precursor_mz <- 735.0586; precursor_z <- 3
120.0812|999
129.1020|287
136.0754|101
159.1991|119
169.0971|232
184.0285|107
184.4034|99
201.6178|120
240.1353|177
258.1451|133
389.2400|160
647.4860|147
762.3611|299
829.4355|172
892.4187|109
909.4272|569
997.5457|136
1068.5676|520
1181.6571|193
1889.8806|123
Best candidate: KLDGALGSSPAAILFGSNDLEK (0.90)
PTMs: none | Formula: C97H159N25O33 | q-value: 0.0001 | Source protein: Outer-membrane lipoprotein carrier protein (lolA, Q0KDL8) | Location: 107-128 | Organism: Cupriavidus necator
Fragment annotation: y(3) (389.2400), y(7) (762.3611), y(8) (909.4272), b(9) (829.4355), b(11) (997.5457), b(12) (1068.5676), b(13) (1181.6571), y(1)-H2O (129.1020), y(2)-H2O (258.1451), y(8)-NH3 (892.4187), int(PA) (169.0971), int(PAA) (240.1353), imm F (120.0812)

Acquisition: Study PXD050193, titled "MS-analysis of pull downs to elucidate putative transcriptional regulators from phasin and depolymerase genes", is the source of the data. This sample is of Cupriavidus necator H16 origin. Sample details: strain: Re2058/pCB113 (derived from H16); material: promoter pull-down eluate from crude protein extract; medium: mineral salts medium with canola oil and urea; treatment: promoter DNA pull-down. Digestion: trypsin. MS used: Q Exactive HF. Charge deconvolution was applied to those fragments whose charge was readable.